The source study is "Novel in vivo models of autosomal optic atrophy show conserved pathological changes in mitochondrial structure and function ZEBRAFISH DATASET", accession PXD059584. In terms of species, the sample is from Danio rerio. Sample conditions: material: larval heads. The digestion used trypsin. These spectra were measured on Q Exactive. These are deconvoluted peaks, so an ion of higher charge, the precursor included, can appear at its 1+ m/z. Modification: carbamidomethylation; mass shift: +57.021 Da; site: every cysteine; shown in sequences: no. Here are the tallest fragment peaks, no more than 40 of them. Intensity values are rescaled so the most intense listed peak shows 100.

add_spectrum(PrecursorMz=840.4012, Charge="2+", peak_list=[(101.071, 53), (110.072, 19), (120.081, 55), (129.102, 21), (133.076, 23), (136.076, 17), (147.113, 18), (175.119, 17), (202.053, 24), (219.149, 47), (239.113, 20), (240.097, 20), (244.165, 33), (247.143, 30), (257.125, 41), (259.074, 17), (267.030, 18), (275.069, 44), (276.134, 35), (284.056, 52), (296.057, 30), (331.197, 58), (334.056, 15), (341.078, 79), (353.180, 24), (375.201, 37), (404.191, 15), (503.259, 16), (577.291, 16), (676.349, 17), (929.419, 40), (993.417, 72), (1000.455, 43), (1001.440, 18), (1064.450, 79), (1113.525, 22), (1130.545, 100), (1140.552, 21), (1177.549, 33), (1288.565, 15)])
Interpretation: VFQQLAGDDM[Oxidation]EVSPK (0.99)
Mods: oxidation on M10 | Theoretical neutral mass: 1678.7872 Da | Mass error: +0.4 ppm | Bond coverage: 8 of 14 | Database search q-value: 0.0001 | Protein's organism: Danio rerio | Residues the ladder does not order: V1-F2, G7-V12
Interpreted peaks:
101.071  immonium Q
120.081  immonium F
129.102  y1-H2O
147.113  y1
219.149  a2
244.165  y2
247.143  b2
331.197  y3
375.201  b3
404.191  internal FQQ
503.259  b4
929.419  y9-CH4SO
993.417  y9
1000.455  y10-CH4SO
1064.450  y10
1177.549  y11
1288.565  y12-NH3